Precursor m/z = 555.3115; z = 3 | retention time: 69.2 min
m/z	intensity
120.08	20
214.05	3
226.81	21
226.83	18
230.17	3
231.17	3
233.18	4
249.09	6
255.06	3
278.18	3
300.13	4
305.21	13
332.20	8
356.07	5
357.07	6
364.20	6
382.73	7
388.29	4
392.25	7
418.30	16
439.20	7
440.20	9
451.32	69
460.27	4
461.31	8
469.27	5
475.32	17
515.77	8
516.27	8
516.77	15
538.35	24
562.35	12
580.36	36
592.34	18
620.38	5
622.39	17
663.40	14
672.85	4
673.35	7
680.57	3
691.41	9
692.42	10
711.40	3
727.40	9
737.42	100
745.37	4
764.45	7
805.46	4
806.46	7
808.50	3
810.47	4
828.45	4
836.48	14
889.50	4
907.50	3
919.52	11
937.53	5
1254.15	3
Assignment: (tmtpro)-LGFDVTM(ox)EK(tmtpro) (99%)
Modifications: a TMTpro tag on the N-terminus, oxidation on M7 and a TMTpro tag on K9
Monoisotopic mass: 1662.9148 Da
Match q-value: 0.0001
Source protein: Uncharacterized protein (Bd2356, Q6MKN2)
Residues: 8-16
Species: Bdellovibrio bacteriovorus
Identified fragments: 451.32 y1, 580.36 y2, 727.40 y3, 364.20 y3(2+), 828.45 y4, 418.30 b1, 475.32 b2, 622.39 b3, 737.42 b4, 836.48 b5, 937.53 b6, 562.35 y2-18, 663.40 y3-64, 332.20 y3-64(2+), 764.45 y4-64, 919.52 b6-18, 249.09 int TM(ox), 120.08 Imm-F, 305.21 whole tag

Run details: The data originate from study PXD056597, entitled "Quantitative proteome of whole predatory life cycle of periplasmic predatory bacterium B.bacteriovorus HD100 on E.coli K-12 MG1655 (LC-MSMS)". The sample comes from Bdellovibrio bacteriovorus HD100. Experimental condition: strain: HD100 and K-12 MG1655; material: cell pellet; genotype: wild type; medium: Ca/HEPES buffer. Peptides were produced with trypsin as the protease. The measurements were made on Orbitrap Fusion Lumos.